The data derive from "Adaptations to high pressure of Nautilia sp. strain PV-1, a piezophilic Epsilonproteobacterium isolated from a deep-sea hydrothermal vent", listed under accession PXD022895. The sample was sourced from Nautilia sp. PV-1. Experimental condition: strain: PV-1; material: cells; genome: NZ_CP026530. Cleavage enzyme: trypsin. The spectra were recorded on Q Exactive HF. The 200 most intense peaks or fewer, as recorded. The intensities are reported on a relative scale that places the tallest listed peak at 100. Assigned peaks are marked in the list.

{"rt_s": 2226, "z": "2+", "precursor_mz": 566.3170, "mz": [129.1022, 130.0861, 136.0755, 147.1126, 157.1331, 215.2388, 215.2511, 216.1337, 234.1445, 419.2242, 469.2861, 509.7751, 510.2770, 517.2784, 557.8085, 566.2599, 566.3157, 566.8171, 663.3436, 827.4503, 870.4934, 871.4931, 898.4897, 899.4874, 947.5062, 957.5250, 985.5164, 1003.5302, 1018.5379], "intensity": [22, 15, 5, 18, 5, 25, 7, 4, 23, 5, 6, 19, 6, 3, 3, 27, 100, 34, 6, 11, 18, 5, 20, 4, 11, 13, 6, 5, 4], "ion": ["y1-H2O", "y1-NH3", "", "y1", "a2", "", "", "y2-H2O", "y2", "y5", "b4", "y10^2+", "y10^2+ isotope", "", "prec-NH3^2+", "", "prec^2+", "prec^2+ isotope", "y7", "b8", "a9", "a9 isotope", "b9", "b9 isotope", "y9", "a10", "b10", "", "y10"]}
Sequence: IAQRPFGGASK, probability 0.99
Modifications: none
Formula: C50H82N16O14
Mass error: -0.2 ppm
Backbone bonds with an ion: 7 of 10
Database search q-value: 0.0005
Protein: succinate dehydrogenase (NAMH_1126, B9LA64)
Location: 112-122
Neutral mass: 1130.619 Da
Order taken from the database: Q3-R4, P5-F6